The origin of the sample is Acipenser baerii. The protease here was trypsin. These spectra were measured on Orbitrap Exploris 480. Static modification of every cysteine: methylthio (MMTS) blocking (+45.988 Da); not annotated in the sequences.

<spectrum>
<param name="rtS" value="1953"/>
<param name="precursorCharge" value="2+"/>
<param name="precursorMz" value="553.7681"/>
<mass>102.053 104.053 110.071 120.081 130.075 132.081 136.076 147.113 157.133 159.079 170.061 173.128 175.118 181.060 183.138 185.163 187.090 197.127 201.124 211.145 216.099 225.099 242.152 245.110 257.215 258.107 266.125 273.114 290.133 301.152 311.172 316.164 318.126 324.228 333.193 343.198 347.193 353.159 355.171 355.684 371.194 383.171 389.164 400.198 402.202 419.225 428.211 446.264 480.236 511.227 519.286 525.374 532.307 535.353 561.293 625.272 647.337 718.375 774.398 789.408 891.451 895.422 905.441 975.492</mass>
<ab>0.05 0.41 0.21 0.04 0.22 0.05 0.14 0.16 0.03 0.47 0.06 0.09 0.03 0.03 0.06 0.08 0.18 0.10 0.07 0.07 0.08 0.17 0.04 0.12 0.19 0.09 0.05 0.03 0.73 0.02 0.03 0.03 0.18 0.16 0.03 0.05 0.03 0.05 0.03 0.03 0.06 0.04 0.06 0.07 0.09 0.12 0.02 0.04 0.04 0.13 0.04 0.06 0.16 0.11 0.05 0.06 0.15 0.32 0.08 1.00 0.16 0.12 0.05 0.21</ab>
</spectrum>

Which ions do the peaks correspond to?
789.408: y8, 290.133: a2, 104.053: immonium M, 718.375: y7, 975.492: y9, 318.126: b2, 532.307: y5, 147.113: y1, 647.337: y6, 419.225: y4, 258.107: internal AAD, 402.202: y4-17, 389.164: b3, 371.194: internal AADI, 242.152: internal IQ, 428.211: internal ADIQ

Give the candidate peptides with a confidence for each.
MWAADIQGSK
Posterior probability: 99%